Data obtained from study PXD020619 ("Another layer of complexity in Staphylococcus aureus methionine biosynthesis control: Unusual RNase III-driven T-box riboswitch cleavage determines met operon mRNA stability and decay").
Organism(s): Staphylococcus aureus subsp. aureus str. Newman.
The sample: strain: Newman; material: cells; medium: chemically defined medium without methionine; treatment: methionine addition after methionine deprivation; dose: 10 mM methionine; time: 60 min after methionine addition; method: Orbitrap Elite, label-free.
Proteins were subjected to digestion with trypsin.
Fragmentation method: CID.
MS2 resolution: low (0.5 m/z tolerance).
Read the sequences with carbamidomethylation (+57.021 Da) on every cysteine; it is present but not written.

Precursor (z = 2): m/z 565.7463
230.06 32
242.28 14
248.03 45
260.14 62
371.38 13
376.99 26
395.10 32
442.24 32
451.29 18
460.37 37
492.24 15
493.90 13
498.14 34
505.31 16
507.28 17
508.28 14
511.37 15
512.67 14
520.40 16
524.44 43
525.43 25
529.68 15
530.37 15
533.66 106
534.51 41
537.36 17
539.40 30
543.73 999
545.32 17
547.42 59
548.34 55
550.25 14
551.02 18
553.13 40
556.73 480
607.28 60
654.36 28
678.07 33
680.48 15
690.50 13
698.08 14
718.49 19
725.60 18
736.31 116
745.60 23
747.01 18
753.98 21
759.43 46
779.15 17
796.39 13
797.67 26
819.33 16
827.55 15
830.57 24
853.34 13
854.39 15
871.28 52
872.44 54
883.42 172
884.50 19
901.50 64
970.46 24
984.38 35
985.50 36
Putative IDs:
1. CSFEM(+15.99)AELK	0.99
PTMs: oxidation on M5 | Calculated monoisotopic mass: 1129.4784 Da | Order not fixed by the main ion series: A6-E7
Matched peaks: 260.14: y2 | 460.37: y4 | 607.28: y5 | 736.31: y6 | 883.42: y7 | 970.46: y8 | 248.03: b2 | 395.10: b3 | 871.28: b7 | 984.38: b8 | 230.06: b2-H2O | 556.73: precursor-H2O²⁺ | 884.50: y7+i